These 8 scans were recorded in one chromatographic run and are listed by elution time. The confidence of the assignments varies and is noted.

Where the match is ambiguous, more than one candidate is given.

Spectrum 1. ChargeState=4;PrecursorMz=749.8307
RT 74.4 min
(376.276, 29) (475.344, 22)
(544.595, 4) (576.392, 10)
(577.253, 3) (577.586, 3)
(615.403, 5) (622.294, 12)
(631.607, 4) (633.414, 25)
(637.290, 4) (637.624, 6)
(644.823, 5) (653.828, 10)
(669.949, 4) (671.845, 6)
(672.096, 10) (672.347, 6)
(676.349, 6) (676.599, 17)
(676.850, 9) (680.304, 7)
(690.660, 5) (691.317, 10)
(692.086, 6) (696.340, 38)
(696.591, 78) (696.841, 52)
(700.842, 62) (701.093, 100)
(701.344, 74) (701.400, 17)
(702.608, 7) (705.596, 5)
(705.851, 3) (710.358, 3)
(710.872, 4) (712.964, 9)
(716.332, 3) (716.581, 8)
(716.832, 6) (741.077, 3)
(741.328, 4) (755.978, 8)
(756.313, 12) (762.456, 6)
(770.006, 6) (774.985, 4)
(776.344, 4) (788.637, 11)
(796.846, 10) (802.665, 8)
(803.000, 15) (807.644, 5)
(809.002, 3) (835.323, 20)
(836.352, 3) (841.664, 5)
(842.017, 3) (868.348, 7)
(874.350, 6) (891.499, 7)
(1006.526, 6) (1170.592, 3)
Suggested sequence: [+229.1629]-S[+79.9663]MNEK[+229.1629]DS[+79.9663]S[+79.9663]IHYDEEGTVK[+229.1629]
Confidence in the match: medium
Next best: none
Precursor neutral mass: 2995.294 Da
Annotated peaks: 376.276 y1; 475.344 y2; 576.392 y3; 633.414 y4; 762.456 y5; 891.499 y6; 1006.526 y7; 653.828 y9^2; 622.294 b6^2; 702.608 b12^3; 788.637 b14^3; 807.644 b15^3; 874.350 b17^3; 615.403 y4-H2O; 644.823 y9-H2O^2; 796.846 b9-H3PO4^2

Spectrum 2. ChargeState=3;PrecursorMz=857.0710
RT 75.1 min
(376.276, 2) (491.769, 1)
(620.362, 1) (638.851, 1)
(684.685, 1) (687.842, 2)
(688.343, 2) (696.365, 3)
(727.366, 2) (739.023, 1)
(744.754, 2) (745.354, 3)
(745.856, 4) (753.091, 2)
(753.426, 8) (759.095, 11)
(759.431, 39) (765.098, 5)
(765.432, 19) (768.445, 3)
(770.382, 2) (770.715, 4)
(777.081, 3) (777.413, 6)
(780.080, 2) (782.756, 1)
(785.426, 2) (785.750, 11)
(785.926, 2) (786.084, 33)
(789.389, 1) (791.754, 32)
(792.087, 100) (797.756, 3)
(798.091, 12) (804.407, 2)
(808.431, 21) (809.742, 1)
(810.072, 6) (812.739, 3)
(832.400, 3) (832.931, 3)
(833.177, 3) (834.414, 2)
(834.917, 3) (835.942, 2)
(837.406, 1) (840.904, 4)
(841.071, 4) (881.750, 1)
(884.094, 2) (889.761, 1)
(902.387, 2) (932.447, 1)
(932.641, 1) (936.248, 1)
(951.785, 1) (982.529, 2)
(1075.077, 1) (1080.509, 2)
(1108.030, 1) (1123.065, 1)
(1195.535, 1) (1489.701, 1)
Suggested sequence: [+229.1629]-NYLS[+79.9663]DK[+229.1629]DDST[+79.9663]S[+79.9663]IRK[+229.1629]
Confidence in the match: very low
Next best: [+229.1629]-NYLS[+79.9663]DK[+229.1629]DDS[+79.9663]TS[+79.9663]IRK[+229.1629] (very low); [+229.1629]-NYLS[+79.9663]DK[+229.1629]DDS[+79.9663]T[+79.9663]SIRK[+229.1629] (very low)
The site of the modification is ambiguous.
Precursor neutral mass: 2568.191 Da
Annotated peaks, taking the likeliest candidate: 376.276 y1; 1080.509 y6; 1195.535 y7; 834.414 y9^2; 620.362 b3; 902.387 b5; 687.842 b7^2; 1489.701 b8; 745.354 b8^2; 982.529 y6-H3PO4; 491.769 y6-H3PO4^2; 785.426 y9-H3PO4^2; 804.407 b5-H3PO4; 638.851 b7-H3PO4^2; 696.365 b8-H3PO4^2; 688.343 b7^2 iso1; 745.856 b8^2 iso1; 785.926 y9-H3PO4^2 iso1; 834.917 y9^2 iso1

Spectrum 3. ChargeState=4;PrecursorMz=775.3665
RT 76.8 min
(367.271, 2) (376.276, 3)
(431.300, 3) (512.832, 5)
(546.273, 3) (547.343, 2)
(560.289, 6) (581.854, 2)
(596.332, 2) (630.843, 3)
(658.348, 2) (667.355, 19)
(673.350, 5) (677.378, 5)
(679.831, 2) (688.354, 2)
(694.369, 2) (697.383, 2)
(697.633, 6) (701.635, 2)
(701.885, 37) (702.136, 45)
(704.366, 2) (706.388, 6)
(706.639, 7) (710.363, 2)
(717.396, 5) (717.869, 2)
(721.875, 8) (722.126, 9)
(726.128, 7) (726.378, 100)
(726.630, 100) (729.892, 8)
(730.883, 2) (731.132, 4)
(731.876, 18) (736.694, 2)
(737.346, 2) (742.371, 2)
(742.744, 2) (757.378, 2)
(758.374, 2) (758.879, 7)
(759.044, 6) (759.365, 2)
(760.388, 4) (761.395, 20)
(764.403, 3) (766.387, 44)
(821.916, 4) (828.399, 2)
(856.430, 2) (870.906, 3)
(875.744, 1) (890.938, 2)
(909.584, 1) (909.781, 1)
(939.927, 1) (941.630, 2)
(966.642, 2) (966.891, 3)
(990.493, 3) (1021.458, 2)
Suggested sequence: [+229.1629]-NSDINVTTRDLS[+79.9663]DS[+79.9663]S[+79.9663]YQK[+229.1629]K[+229.1629]
Confidence in the match: fairly high
Next best: none
Chemical formula: C113[13C]12H210N30[15N]3O51P3
Mass error: -0.4 ppm
Precursor neutral mass: 3097.437 Da
Annotated peaks: 376.276 y1; 367.271 y2^2; 431.300 y3^2; 512.832 y4^2; 596.332 y5^2; 679.831 y6^2; 737.346 y7^2; 546.273 b3; 673.350 b10^2; 729.892 b11^2; 870.906 b13^2; 547.343 y5-H3PO4^2; 630.843 y6-H3PO4^2; 688.354 y7-H3PO4^2; 828.399 y9-H3PO4^2; 764.403 b12-H3PO4^2; 821.916 b13-H3PO4^2

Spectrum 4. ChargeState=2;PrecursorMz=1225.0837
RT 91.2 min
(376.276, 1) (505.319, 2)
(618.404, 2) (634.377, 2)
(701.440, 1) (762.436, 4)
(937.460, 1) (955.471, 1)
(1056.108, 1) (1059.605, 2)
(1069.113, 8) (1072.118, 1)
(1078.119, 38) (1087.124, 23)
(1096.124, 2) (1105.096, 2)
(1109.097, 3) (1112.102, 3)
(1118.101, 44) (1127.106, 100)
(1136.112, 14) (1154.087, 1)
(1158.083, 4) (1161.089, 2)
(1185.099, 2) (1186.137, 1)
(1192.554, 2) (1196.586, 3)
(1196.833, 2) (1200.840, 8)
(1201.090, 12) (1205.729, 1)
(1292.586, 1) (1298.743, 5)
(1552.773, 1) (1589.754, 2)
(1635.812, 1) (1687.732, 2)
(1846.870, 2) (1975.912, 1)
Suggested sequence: [+229.1629]-YLQQPTVRT[+79.9663]SS[+79.9663]T[+79.9663]IEK[+229.1629]
Confidence in the match: low
Next best: [+229.1629]-YLQQPTVRT[+79.9663]S[+79.9663]ST[+79.9663]IEK[+229.1629] (very low)
The site of the modification is ambiguous.
Precursor neutral mass: 2448.153 Da
Annotated peaks, taking the likeliest candidate: 376.276 y1; 505.319 y2; 618.404 y3; 1687.732 y11; 634.377 b3; 762.436 b4; 1059.605 b7; 701.440 y4-H3PO4; 955.471 y6-H3PO4; 1292.586 y8-H3PO4; 1589.754 y11-H3PO4; 1298.743 b9-H3PO4; 1552.773 b11-H3PO4; 1846.870 b13-H3PO4; 1975.912 b14-H3PO4

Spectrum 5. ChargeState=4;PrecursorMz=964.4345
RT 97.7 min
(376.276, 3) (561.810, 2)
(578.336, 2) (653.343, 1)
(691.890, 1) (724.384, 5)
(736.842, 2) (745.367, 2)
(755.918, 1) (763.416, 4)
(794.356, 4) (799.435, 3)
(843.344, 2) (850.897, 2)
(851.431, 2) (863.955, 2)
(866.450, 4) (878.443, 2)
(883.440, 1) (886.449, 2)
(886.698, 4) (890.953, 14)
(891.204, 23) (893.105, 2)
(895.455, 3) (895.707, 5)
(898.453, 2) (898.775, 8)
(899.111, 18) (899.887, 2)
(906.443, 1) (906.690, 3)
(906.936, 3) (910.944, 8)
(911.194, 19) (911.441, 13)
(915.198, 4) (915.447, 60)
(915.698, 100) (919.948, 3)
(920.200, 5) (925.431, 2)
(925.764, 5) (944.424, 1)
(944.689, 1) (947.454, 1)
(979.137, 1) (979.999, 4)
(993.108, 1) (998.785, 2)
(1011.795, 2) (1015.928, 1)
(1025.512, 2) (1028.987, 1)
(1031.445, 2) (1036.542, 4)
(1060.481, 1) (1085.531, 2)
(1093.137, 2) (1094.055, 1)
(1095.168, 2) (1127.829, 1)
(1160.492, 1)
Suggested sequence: [+229.1629]-HLEDLERS[+79.9663]NS[+79.9663]DIYS[+79.9663]ESQK[+229.1629]FDNASDK[+229.1629]
Confidence in the match: fairly high
Next best: none
Chemical formula: C146[13C]12H250N38[15N]3O64P3
Mass error: -0.2 ppm
Precursor neutral mass: 3853.709 Da
Annotated peaks: 376.276 y1; 578.336 y3; 763.416 y5; 878.443 y6; 1025.512 y7; 691.890 y8^2; 755.918 y9^2; 799.435 y10^2; 863.955 y11^2; 947.454 y12^2; 1028.987 y13^2; 1085.531 y14^2; 724.384 b4; 561.810 b7^2; 843.344 b11^2; 899.887 b12^2; 993.108 b19^3; 1031.445 b20^3; 1093.137 b22^3; 1160.492 b24^3; 979.999 y13-H3PO4^2; 1036.542 y14-H3PO4^2; 1094.055 y15-H3PO4^2; 653.343 b9-H3PO4^2; 736.842 b10-H3PO4^2; 794.356 b11-H3PO4^2; 850.897 b12-H3PO4^2; 1015.928 b14-H3PO4^2

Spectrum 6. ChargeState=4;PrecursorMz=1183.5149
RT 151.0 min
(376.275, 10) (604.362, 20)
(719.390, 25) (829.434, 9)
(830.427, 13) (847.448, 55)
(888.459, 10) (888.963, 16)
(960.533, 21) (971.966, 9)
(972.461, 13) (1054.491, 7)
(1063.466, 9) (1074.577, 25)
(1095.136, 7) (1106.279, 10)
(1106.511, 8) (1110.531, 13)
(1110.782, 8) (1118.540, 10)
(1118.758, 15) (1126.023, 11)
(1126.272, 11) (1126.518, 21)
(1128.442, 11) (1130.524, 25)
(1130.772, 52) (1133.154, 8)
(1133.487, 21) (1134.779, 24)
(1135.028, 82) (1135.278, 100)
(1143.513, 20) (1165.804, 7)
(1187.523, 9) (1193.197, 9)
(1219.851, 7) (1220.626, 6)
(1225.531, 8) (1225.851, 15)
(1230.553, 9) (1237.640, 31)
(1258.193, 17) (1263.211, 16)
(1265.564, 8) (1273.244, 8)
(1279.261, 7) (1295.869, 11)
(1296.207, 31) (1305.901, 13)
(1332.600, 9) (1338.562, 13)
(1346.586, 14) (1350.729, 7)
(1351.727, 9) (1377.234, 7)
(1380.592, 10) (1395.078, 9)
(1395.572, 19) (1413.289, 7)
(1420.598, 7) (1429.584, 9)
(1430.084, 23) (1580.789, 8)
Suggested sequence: [+229.1629]-S[+79.9663]VMGDM[+15.9949]NNLELNS[+79.9663]LHRS[+79.9663]ELYS[+79.9663]PVNDIYNIQDNNK[+229.1629]
Confidence in the match: very low
Next best: [+229.1629]-S[+79.9663]VM[+15.9949]GDMNNLELNS[+79.9663]LHRS[+79.9663]ELYS[+79.9663]PVNDIYNIQDNNK[+229.1629] (very low)
The site of the modification is ambiguous.
Precursor neutral mass: 4730.030 Da
Annotated peaks, taking the likeliest candidate: 376.275 y1; 604.362 y3; 719.390 y4; 847.448 y5; 960.533 y6; 1074.577 y7; 1237.640 y8; 1350.729 y9; 888.459 y13^2; 971.966 y14^2; 1395.078 b20^2; 829.434 y5-H2O; 830.427 y5-NH3; 1220.626 y8-NH3; 1429.584 b21-H3PO4^2; 888.963 y13^2 iso1; 972.461 y14^2 iso1; 1351.727 y9 iso1; 1395.572 b20^2 iso1; 1430.084 b21-H3PO4^2 iso1

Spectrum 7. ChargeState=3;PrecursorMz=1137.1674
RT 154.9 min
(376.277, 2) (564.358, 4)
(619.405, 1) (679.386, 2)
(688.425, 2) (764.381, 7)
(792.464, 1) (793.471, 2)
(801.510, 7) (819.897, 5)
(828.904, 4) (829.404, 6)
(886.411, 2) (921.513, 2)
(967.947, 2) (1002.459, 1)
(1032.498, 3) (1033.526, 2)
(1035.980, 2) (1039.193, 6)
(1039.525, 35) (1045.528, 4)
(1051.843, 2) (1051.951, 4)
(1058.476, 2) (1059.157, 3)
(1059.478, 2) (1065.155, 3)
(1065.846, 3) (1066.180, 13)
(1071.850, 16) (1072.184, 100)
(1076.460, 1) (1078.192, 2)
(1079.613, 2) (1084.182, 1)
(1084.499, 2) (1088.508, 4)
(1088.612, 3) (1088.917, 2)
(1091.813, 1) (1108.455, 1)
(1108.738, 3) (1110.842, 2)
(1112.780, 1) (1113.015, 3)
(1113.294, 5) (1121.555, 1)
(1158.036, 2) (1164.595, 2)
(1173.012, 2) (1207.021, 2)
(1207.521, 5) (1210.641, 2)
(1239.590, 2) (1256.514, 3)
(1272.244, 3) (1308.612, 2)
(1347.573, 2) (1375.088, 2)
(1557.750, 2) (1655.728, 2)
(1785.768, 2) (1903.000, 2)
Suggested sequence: [+229.1629]-LLYS[+79.9663]IS[+79.9663]LES[+79.9663]YDEPEHNEELDSK[+229.1629]T
Confidence in the match: fairly high
Next best: none
Chemical formula: C134[13C]8H222N29[15N]2O59P3
Mass error: +1.7 ppm
Precursor neutral mass: 3408.480 Da
Annotated peaks: 564.358 y3; 679.386 y4; 792.464 y5; 921.513 y6; 1164.595 y8; 764.381 y11^2; 828.904 y12^2; 886.411 y13^2; 967.947 y14^2; 619.405 b3; 1308.612 b8; 1033.526 y7-NH3; 819.897 y12-H2O^2; 1002.459 y15-H3PO4^2; 1207.021 y18-H3PO4^2; 688.425 b4-H3PO4; 801.510 b5-H3PO4; 1210.641 b8-H3PO4; 1655.728 b11-H3PO4; 829.404 y12^2 iso1

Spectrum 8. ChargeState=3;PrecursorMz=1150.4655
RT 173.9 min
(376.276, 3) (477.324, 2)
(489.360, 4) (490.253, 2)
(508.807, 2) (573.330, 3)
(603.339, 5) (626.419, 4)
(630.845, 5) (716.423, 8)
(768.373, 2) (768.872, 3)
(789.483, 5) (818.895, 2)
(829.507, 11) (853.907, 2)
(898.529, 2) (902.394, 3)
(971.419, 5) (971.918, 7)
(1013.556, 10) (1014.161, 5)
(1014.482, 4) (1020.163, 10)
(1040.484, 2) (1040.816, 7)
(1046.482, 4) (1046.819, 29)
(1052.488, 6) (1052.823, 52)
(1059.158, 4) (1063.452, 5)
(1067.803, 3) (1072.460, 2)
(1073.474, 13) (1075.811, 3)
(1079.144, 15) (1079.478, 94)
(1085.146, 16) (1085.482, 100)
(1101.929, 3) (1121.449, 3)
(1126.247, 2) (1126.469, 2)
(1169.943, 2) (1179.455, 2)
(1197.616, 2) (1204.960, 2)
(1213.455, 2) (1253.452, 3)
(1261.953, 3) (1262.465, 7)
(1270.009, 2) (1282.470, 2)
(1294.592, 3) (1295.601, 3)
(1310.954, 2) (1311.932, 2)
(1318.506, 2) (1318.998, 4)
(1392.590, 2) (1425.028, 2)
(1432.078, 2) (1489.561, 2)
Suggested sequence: [+229.1629]-EMLLLS[+79.9663]DS[+79.9663]NSS[+79.9663]S[+79.9663]TC[+57.0215]DDENIYHLK[+229.1629]
Confidence in the match: very low
Next best: [+229.1629]-EMLLLS[+79.9663]DS[+79.9663]NS[+79.9663]SS[+79.9663]TC[+57.0215]DDENIYHLK[+229.1629] (very low); [+229.1629]-EMLLLS[+79.9663]DSNS[+79.9663]S[+79.9663]S[+79.9663]TC[+57.0215]DDENIYHLK[+229.1629] (very low); [+229.1629]-EMLLLS[+79.9663]DS[+79.9663]NS[+79.9663]S[+79.9663]STC[+57.0215]DDENIYHLK[+229.1629] (very low)
The site of the modification is ambiguous.
Precursor neutral mass: 3448.375 Da
Annotated peaks, taking the likeliest candidate: 376.276 y1; 489.360 y2; 626.419 y3; 789.483 y4; 508.807 y6^2; 573.330 y7^2; 630.845 y8^2; 768.373 y10^2; 818.895 y11^2; 902.394 y12^2; 1169.943 y16^2; 1310.954 y18^2; 490.253 b2; 603.339 b3; 716.423 b4; 829.507 b5; 1261.953 y18-H3PO4^2; 1318.506 y19-H3PO4^2; 898.529 b6-H3PO4; 1013.556 b7-H3PO4; 1294.592 b9-H3PO4; 768.872 y10^2 iso1; 1262.465 y18-H3PO4^2 iso1; 1295.601 b9-H3PO4 iso1; 1318.998 y19-H3PO4^2 iso1

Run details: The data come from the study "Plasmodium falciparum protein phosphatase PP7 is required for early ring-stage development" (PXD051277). The sample comes from Plasmodium falciparum 3D7. Sample details: strain: 3D7 DiCre PP7-HA:loxP; material: schizonts (saponin-lysed parasite pellet); medium: RPMI 1640 with Albumax II in human erythrocytes; extract: SMOAC phosphopeptide enrichment, basic reversed-phase fractionation; tmt channels: vehicle (DMSO) vs rapamycin-induced PP7 disruption, 5 each; fraction: fraction 4. The digest was prepared with trypsin. Acquired on Orbitrap Eclipse with CID.